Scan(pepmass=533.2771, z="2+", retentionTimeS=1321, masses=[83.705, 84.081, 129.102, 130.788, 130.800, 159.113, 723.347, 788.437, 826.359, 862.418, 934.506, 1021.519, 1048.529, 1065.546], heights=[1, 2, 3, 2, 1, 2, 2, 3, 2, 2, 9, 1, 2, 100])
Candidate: SVRSTTRQM - 90%
Formula: C41H76N16O15S | Monoisotopic mass: 1064.5397 Da | Backbone bonds with an ion: 2 of 8 | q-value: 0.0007 | Species: Homo sapiens | Precursor neutral mass: 1064.540 Da
Marked peaks: 723.347 = y6; 788.437 = b7; 862.418 = y7-17; 159.113 = a2; 1065.546 = prec

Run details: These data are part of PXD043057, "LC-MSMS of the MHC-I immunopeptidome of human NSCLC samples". This one is from Homo sapiens. Sample conditions: material: lung tumor tissue; clinical group: non-small cell lung carcinoma; extract: MHC class I immunoprecipitation (W6/32), eluted peptides. No protease step here; the peptides were measured undigested. The instrument was orbitrap.